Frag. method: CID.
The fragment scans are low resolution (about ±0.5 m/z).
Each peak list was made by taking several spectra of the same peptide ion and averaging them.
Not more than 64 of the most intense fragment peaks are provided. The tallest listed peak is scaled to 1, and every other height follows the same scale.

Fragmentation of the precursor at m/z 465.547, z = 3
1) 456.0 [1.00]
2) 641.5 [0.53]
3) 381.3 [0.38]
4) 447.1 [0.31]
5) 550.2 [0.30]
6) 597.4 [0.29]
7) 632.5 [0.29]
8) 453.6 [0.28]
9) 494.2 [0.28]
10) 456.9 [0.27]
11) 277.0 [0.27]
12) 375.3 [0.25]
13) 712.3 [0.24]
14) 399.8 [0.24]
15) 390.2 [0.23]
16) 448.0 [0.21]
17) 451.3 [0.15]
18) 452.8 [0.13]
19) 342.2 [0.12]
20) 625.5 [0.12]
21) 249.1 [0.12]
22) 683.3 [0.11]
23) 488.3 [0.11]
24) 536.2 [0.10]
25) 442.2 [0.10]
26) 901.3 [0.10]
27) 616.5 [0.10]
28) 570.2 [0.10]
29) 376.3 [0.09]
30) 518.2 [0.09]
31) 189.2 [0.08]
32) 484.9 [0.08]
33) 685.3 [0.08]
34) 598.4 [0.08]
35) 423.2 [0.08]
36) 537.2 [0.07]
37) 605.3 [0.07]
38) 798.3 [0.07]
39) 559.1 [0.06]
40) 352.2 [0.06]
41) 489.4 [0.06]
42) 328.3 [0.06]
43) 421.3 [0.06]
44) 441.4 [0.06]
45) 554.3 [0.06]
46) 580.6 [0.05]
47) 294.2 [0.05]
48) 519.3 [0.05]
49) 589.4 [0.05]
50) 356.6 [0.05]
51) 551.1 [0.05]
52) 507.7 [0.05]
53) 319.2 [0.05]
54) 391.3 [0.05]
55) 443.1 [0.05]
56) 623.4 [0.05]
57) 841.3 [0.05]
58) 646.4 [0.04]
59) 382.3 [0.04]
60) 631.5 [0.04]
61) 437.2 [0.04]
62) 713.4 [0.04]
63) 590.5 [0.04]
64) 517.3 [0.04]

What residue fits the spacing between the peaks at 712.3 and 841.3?
It works out to 129.0, which fits glutamate (E) (residue mass 129.0).

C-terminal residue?
The residue is lysine (K).

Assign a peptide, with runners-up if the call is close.
ISHSEEDCLSFK - secure

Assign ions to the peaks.
| m/z | ion |
|---|---|
| 294.2 | y2 |
| 342.2 | b6²⁺ |
| 356.6 | y6²⁺ |
| 381.3 | y3 |
| 382.3 | y3 M+1 |
| 399.8 | b7²⁺ |
| 421.3 | y7²⁺ |
| 442.2 | b8-H2O²⁺ |
| 451.3 | b8²⁺ |
| 494.2 | y4 |
| 507.7 | b9²⁺ |
| 536.2 | b5-H2O |
| 554.3 | b5 |
| 597.4 | y5 |
| 598.4 | y5 M+1 |
| 632.5 | y11-H2O²⁺ |
| 641.5 | y11²⁺ |
| 683.3 | b6 |
| 712.3 | y6 |
| 713.4 | y6 M+1 |
| 798.3 | b7 |
| 841.3 | y7 |
| 901.3 | b8 |

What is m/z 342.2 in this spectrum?
m/z 342.2 is due to b6²⁺, that is, the first 6 residues (ISHSEE), charge 2+.

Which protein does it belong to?
Complement C3 (C3, P01026), residues 1451 to 1462.